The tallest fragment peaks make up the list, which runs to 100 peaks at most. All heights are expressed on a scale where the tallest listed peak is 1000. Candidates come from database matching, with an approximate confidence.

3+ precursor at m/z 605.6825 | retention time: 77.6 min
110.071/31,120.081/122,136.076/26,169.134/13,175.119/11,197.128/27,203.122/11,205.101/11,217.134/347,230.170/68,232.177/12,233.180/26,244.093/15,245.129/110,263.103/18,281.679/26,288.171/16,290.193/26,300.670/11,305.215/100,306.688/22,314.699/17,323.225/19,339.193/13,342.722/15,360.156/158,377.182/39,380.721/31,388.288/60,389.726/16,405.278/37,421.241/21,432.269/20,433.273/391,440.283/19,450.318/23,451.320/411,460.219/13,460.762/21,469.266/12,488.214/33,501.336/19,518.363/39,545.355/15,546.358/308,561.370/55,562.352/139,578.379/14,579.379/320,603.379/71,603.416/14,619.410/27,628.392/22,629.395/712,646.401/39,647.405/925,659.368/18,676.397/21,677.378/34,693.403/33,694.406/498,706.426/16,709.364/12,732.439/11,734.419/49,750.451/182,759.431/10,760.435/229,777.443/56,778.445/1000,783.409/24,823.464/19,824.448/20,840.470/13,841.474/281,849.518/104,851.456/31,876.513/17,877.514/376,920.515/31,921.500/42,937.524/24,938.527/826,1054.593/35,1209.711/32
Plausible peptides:
- [+304.2071]-QITMVPFDQK[+304.2071]: almost certain
Modified residues: a TMTpro tag on the N-terminus and a TMTpro tag on K10 | Molecular formula: C70[13C]14H137N15[15N]4O22S | Monoisotopic mass: 1814.0257 Da | Intensity explained: 88% | Taxon: Rattus norvegicus | Order not fixed by the main ion series: none
Labelled peaks:
ion	m/z
imm F	120.081
int VP-28	169.134
int VP	197.128
int PF-28	217.134
int DQ	244.093
int PF	245.129
int FD	263.103
y2-17^2	281.679
y2^2	290.193
intact tag	305.215
y3-17^2	339.193
int PFD	360.156
a1	405.278
y4^2	421.241
b1	433.273
y1	451.320
y5-18^2	460.762
int PFDQ	488.214
a2	518.363
b2	546.358
y2-18	561.370
y2-17	562.352
y2	579.379
a3	619.410
b3-18	629.395
b3	647.405
y3-18	676.397
y3-17	677.378
y3	694.406
a4	750.451
b4-18	760.435
b4	778.445
y4-18	823.464
y4-17	824.448
y4	841.474
a5	849.518
b5	877.514
y5-18	920.515
y5-17	921.500
y5	938.527

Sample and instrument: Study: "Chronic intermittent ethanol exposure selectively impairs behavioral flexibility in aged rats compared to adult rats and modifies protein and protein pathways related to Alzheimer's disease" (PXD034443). Biological source: Rattus norvegicus. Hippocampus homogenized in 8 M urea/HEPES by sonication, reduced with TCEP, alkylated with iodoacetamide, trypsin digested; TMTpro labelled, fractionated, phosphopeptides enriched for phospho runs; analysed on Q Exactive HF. The sample: material: hippocampus; time: young adult (8 weeks old at start); tmt mix: ethanol gavage and water gavage rats; fraction: 11. Enzyme: trypsin. Acquisition instrument: Q Exactive HF.